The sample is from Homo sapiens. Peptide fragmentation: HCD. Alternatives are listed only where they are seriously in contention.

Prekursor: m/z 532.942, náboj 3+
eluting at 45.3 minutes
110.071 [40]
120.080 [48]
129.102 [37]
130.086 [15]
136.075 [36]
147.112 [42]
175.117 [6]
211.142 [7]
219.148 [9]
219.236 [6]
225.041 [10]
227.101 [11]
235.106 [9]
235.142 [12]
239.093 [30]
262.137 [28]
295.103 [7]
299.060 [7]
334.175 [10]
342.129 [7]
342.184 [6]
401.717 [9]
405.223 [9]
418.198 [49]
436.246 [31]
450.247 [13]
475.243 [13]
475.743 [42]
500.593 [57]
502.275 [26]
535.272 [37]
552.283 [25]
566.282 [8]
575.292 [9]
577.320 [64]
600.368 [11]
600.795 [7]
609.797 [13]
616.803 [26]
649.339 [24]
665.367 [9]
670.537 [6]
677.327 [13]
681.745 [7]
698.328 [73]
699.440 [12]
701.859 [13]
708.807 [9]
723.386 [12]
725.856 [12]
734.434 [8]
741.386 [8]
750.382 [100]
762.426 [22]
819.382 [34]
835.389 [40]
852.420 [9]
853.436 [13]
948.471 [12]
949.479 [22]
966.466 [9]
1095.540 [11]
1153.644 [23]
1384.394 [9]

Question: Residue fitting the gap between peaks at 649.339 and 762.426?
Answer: The step is 113.087; leucine or isoleucine (L/I) has residue mass 113.084 and matches it.

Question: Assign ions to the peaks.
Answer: 147.11 = y1+ | 262.14 = y2+ | 535.27 = y5+ | 698.33 = y6+ | 835.39 = y7+ | 418.20 = y7++ | 948.47 = y8+ | 1095.54 = y9+ | 616.80 = y10++ | 701.86 = y12++ | 750.38 = y13++ | 500.59 = y13+++ | 502.28 = b5+ | 649.34 = b6+ | 762.43 = b7+ | 450.25 = b8++ | 575.29 = b10++ | 725.86 = b13++ | 129.10 = y1-H2O+ | 130.09 = y1-NH3+ | 566.28 = b10-H2O++ | 609.80 = b11-H2O++ | 734.43 = a7+ | 405.22 = internal-PGIH | 110.07 = imm. H | 120.08 = imm. F | 136.08 = imm. Y

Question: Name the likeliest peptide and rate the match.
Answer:
* PPGIHFLHYSSVDK - 99%